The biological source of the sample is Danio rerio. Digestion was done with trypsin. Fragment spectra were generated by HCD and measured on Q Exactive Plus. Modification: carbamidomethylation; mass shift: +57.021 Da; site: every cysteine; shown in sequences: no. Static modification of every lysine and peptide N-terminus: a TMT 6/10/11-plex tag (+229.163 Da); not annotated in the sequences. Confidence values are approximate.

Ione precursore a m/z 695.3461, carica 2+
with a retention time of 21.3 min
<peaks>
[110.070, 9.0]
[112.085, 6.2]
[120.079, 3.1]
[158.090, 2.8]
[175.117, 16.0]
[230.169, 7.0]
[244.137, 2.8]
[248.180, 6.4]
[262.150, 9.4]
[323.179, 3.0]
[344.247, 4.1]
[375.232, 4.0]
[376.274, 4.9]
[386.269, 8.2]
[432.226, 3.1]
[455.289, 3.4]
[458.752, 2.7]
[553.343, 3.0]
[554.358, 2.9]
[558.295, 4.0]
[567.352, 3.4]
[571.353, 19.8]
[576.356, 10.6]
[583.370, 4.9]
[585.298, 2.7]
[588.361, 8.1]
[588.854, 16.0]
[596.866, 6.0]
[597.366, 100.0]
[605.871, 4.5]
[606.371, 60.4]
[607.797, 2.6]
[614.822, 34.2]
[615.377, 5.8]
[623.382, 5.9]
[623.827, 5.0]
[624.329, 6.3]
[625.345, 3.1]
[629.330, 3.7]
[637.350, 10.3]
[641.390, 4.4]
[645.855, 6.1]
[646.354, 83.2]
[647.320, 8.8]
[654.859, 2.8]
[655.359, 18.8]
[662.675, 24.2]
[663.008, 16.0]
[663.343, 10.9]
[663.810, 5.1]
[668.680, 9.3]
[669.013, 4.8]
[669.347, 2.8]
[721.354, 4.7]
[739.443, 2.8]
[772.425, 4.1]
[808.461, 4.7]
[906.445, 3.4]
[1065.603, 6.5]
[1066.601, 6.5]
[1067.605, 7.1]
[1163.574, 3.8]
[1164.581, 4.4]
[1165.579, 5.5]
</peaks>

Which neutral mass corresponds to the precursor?
The calculation (m/z − 1.00728) × 2 returns 1388.678 Da.

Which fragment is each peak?
175.117 (y1 +R), 262.150 (y2 +S), 375.232 (y3 +I), 571.353 (y5 +PV), 386.269 (b1 +R), 158.090 (y1-NH3), 244.137 (y2-H2O), 553.343 (y5-H2O), 739.443 (y7-H3PO4), 906.445 (y8-H3PO4), 455.289 (b2-H3PO4), 554.358 (b3-H3PO4), 721.354 (b4-H3PO4), 646.354 (precursor-H3PO4²⁺), 112.085 (imm(R-NH3)), 230.169 (cleaved tag)

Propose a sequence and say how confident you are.
RS[Phospho]VS[Phospho]PVISR [0.98]